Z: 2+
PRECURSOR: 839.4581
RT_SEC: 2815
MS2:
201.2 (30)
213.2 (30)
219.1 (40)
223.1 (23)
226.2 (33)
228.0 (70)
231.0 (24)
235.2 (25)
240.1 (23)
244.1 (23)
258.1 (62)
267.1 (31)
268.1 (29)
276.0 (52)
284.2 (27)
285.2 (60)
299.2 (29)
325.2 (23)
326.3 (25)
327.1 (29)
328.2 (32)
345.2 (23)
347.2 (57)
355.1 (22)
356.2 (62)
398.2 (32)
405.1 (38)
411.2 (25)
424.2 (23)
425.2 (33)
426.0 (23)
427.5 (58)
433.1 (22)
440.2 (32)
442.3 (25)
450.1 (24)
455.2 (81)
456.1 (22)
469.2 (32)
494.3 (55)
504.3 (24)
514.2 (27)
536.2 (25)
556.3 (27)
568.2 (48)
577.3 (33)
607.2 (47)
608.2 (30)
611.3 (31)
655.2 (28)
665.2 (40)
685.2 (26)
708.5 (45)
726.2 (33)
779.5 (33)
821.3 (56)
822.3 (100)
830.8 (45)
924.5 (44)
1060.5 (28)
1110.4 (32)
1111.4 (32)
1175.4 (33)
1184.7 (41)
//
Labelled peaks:
276.0	y2
285.2	b3
347.2	y3
356.2	b4
455.2	b5
456.1	b5 13C
494.3	y4
568.2	b6
607.2	y5
830.8	precursor-H2O++
924.5	y8
1110.4	y10
1184.7	b12
Shortlist:
1. KGVAVLSVSDDLFAEK, 99%
Modifications: none; Formula: C75H124N18O25; Monoisotopic mass: 1676.8985 Da; Share of listed intensity explained: 28%; Cleavages seen: 9 of 15; Protein's organism: Bacillus subtilis; Observed mass: 1676.902 Da

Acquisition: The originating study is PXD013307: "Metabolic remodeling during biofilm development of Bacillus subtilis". The sample derives from Bacillus subtilis subsp. subtilis NCIB 3610 = ATCC 6051 = DSM 10. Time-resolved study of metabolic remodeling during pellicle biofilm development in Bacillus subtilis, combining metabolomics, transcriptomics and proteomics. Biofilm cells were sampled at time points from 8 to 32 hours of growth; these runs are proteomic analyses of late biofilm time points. Conditions of this sample: strain: NCIB 3610; material: pellicle biofilm cells; time: 32 h. Proteins were cut into peptides with trypsin. Dissociation method: HCD. Low-resolution MS/MS; allow 0.5 m/z on fragment masses.